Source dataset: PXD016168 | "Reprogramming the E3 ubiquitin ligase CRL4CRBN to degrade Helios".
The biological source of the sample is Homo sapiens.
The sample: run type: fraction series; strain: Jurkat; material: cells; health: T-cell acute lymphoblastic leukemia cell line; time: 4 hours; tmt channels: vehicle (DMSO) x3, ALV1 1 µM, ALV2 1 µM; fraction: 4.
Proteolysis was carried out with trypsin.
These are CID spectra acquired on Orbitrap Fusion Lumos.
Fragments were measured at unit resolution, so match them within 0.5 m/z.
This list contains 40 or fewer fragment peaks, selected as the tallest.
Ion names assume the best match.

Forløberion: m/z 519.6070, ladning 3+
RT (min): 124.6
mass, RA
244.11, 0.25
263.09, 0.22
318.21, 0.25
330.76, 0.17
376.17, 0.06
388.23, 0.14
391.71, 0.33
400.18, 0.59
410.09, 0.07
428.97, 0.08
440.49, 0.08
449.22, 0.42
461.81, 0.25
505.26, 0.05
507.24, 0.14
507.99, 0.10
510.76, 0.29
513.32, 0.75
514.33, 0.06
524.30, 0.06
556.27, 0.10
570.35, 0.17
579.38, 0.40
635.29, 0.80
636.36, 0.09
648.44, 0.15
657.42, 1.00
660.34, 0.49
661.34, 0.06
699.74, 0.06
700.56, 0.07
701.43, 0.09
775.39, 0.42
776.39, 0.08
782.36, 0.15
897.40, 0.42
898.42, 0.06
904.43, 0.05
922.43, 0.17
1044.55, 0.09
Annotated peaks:
244.11	y2
318.21	b3²⁺
330.76	y5²⁺
388.23	y6²⁺
391.71	b4²⁺
400.18	y3
449.22	b5²⁺
461.81	y7²⁺
507.24	b2
513.32	y4
514.33	y4 13C
570.35	b7-H2O²⁺
579.38	b7²⁺
635.29	b3
636.36	b3 13C
648.44	b8-H2O²⁺
657.42	b8²⁺
660.34	y5
661.34	y5 13C
775.39	y6
776.39	y6 13C
782.36	b4
897.40	b5
898.42	b5 13C
904.43	y7-H2O
922.43	y7
1044.55	b6
Peptide: [TMT6plex]-NYQFDFLRPQ (99%)
Chemical formula: C70[13C]4H106N17[15N]O19
Calculated mass: 1555.7986 Da
Mass error: +0.4 ppm
Explained intensity: 86%
Bonds covered: 7 of 9
Measured neutral mass: 1555.799 Da
Stretches of unproven order: N1-Y2, P9-Q10